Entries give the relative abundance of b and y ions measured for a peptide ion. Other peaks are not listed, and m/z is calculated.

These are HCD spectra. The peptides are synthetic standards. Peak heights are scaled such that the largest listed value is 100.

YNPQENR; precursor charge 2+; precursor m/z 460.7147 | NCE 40
175.119 69 y1
278.114 7 b2
289.162 32 y2
322.162 27 y5++
418.204 21 y3
546.263 40 y4
643.316 100 y5

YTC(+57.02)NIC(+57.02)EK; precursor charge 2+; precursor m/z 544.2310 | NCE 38
147.113 100 y1
265.118 25 b2
436.186 80 y3
549.270 13 y4
663.313 23 y5
823.344 43 y6
924.391 28 y7

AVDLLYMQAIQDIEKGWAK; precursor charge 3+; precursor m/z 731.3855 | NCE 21
147.113 4 y1
171.113 30 b2
286.140 29 b3
399.224 24 b4
512.308 23 b5
537.783 2 y9++
594.325 42 y10++
629.843 5 y11++
675.371 11 b6
693.872 11 y12++
759.393 29 y13++
840.924 100 y14++
897.466 49 y15++
954.008 15 y16++
1011.522 97 y17++
1074.558 2 y9
1187.642 7 y10

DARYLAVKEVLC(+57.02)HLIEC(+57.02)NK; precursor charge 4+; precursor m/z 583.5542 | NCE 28
147.113 17 y1
187.071 5 b2
261.156 4 y2
345.682 7 b6++
388.702 8 y6++
421.186 11 y3
457.232 13 y7++
514.930 27 y12+++
519.273 100 b13+++
523.785 15 b9++
537.247 6 y8++
550.229 31 y4
556.968 79 b14+++
573.319 11 b10++
593.789 13 y9++
594.663 14 b15+++
619.320 9 b5
629.861 7 b11++
637.677 18 b16+++
643.323 21 y10++
663.313 75 y5
690.357 32 b6
707.844 46 y11++
709.877 19 b12++
729.035 11 b18+++
771.892 24 y12++
776.397 27 y6
778.406 38 b13++
789.425 48 b7
821.426 7 y13++

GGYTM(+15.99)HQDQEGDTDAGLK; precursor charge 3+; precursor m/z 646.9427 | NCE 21
115.050 3 b2
147.113 10 y1
278.114 12 b3
317.218 8 y3
379.161 9 b4
388.255 11 y4
453.674 8 b8++
503.282 9 y5
517.243 9 y10++
517.703 42 b9++
574.757 8 y11++
582.225 74 b10++
604.330 18 y6
610.735 8 b11++
638.786 51 y12++
668.249 10 b12++
776.378 100 y8
780.833 19 y14++
791.314 8 b7
831.357 54 y15++
905.421 46 y9
912.889 12 y16++